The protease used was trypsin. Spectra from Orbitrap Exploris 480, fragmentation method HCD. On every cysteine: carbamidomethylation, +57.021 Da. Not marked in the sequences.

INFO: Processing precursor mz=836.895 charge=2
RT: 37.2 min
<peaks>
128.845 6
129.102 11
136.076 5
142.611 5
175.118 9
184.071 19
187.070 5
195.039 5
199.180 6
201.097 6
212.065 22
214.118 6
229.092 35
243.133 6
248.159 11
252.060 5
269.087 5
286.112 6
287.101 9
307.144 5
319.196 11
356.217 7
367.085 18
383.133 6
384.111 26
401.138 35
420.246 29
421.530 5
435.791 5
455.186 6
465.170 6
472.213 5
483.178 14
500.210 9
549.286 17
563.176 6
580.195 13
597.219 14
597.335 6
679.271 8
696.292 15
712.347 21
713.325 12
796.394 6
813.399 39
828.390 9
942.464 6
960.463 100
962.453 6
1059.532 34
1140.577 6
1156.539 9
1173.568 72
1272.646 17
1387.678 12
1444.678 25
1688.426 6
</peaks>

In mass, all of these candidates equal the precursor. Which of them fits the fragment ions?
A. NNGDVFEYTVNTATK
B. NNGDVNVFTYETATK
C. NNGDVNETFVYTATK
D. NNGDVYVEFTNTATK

Candidate B: NNGDVNVFTYETATK. b and y ions matched to peaks: 11 for A, 17 for B, 12 for C and 11 for D.

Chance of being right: 0.99
Explained peaks:
129.10,y1-H2O
136.08,immonium Y
201.10,a2
212.07,b2-NH3
214.12,internal VN
229.09,b2
248.16,y2
269.09,b3-NH3
286.11,b3
319.20,y3
383.13,b4-H2O
384.11,b4-NH3
401.14,b4
420.25,y4
472.21,a5
483.18,b5-NH3
500.21,b5
549.29,y5
597.22,b6-NH3
696.29,b7-NH3
712.35,y6
713.33,b7
813.40,y7
828.39,p-NH3++
942.46,y8-H2O
960.46,y8
1059.53,y9
1156.54,y10-NH3
1173.57,y10
1272.65,y11
1387.68,y12
1444.68,y13